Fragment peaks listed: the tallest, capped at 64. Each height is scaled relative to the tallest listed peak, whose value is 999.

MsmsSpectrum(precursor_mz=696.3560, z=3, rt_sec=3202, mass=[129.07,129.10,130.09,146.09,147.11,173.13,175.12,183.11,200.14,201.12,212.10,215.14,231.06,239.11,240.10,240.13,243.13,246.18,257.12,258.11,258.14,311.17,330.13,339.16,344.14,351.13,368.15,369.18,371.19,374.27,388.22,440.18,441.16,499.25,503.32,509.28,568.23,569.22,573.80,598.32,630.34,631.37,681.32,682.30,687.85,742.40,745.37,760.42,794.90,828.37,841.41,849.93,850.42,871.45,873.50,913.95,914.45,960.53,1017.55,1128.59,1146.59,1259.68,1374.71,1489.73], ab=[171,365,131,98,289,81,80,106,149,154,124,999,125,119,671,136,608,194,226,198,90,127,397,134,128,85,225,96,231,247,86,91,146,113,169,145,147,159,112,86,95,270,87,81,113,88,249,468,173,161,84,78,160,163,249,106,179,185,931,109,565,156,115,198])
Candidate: LEQQVDDLEGSLEQEKKV
Estimated probability: 0.99
Formula: C88H147N23O35; Calculated monoisotopic mass: 2086.0430 Da; Bonds covered: 15 of 17
Explained peaks: 173.13 = int. SL-28 | 183.11 = int. SL-18 | 201.12 = int. SL | 215.14 = a2 | 231.06 = int. DD | 240.10 = int. EQ-18 | 240.13 = int. EK-18 | 243.13 = b2 | 246.18 = y2 | 257.12 = int. QQ | 258.11 = int. EQ | 258.14 = int. EK | 330.13 = int. VDD | 344.14 = int. DDL | 371.19 = b3 | 374.27 = y3 | 499.25 = b4 | 503.32 = y4 | 509.28 = y9(2+) | 573.80 = y10(2+) | 598.32 = b5 | 630.34 = y11(2+) | 631.37 = y5 | 687.85 = y12(2+) | 742.40 = y6-18 | 745.37 = y13(2+) | 760.42 = y6 | 794.90 = y14(2+) | 828.37 = b7 | 849.93 = y15-18(2+) | 850.42 = y15-17(2+) | 873.50 = y7 | 913.95 = y16-18(2+) | 914.45 = y16-17(2+) | 960.53 = y8 | 1017.55 = y9 | 1128.59 = y10-18 | 1146.59 = y10 | 1259.68 = y11 | 1374.71 = y12 | 1489.73 = y13

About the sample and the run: The analysed material came from Homo sapiens. Conditions of this sample: clinical group: histologically normal; time: adult; material: heart; extract: SDS-PAGE gel protein fractionation; method: gel fractionation, LTQ Orbitrap Elite; fraction: 05. Tandem mass spectra were obtained by HCD.